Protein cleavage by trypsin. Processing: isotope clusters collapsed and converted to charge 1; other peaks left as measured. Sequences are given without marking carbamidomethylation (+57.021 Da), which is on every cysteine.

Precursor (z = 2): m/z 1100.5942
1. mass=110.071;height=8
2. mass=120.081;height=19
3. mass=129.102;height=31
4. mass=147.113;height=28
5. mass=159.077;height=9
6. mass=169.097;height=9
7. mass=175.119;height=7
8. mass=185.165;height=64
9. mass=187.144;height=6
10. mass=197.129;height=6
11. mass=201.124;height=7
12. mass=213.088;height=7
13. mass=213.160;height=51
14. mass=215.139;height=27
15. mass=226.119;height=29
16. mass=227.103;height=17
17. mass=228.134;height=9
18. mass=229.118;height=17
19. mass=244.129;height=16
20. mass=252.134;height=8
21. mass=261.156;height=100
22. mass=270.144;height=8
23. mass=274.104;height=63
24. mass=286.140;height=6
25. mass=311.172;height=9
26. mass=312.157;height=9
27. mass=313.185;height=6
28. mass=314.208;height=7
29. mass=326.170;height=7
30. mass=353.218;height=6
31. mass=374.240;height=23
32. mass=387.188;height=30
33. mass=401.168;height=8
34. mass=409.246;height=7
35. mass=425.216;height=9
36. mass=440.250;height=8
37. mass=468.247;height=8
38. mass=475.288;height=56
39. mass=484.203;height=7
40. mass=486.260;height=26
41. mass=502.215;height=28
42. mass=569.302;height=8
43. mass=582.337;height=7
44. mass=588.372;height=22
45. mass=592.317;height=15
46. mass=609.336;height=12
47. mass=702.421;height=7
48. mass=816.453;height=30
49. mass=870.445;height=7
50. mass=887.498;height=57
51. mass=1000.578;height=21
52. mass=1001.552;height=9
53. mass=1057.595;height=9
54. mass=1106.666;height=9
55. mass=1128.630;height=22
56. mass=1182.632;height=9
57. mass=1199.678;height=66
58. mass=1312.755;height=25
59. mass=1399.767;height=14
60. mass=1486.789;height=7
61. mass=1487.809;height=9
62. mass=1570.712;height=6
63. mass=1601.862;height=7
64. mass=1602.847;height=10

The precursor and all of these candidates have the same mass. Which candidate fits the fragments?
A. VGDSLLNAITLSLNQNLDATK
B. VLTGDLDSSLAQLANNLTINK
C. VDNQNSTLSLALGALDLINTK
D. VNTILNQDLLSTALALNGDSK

B, that is, VLTGDLDSSLAQLANNLTINK. Tally of matched b and y ions: 1 for A, 16 for B, 3 for C and 1 for D.

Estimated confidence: firm, 99%
Annotated peaks:
- 129.10: y1-18
- 147.11: y1
- 159.08: int TG
- 185.17: a2
- 187.14: int LT-28
- 197.13: int LT-18
- 201.12: int SL
- 213.16: b2
- 215.14: int LT
- 228.13: int NL
- 229.12: int DL
- 244.13: y2-17
- 261.16: y2
- 274.10: int TGD
- 286.14: int GDL
- 313.19: int LAQ
- 314.21: b3
- 353.22: b4-18
- 374.24: y3
- 387.19: int LTGD
- 401.17: int GDLD
- 468.25: b5-18
- 475.29: y4
- 486.26: b5
- 588.37: y5
- 702.42: y6
- 816.45: y7
- 887.50: y8
- 1000.58: y9
- 1128.63: y10
- 1182.63: y11-17
- 1199.68: y11
- 1312.76: y12
- 1601.86: y15